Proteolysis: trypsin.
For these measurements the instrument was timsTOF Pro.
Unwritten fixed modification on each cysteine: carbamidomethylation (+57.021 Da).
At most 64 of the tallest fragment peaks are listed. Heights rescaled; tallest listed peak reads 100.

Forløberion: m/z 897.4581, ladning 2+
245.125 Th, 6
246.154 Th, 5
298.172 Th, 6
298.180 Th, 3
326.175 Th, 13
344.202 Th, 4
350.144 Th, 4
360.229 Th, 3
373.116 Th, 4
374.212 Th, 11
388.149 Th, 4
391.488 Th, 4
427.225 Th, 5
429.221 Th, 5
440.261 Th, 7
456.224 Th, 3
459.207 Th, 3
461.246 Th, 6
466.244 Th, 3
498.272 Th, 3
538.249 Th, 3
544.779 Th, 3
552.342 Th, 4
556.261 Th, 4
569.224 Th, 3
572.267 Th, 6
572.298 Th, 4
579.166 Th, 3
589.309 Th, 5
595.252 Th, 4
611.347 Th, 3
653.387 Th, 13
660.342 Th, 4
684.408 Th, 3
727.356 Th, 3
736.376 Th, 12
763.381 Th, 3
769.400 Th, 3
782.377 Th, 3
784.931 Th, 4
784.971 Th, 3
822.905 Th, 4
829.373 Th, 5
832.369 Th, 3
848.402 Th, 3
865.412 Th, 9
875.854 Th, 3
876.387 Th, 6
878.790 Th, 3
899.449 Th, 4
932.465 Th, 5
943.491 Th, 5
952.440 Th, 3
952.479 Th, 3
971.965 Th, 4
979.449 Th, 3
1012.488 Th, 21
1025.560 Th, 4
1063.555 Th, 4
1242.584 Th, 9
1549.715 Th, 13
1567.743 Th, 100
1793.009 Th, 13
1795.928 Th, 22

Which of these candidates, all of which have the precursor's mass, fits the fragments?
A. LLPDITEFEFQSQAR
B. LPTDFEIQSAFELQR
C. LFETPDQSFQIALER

Pick A, LLPDITEFEFQSQAR.

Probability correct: 99%
Explained peaks: y13+ (1567.743) | y8+ (1012.488) | y13-H2O+ (1549.715) | b6+ (653.387) | y6+ (736.376) | y3+ (374.212) | y10+ (1242.584) | y7+ (865.412) | y4+ (461.246) | y5+ (589.309) | y2+ (246.154) | b5+ (552.342) | internal PDITE (556.261) | y7-NH3+ (848.402) | internal DITE (459.207)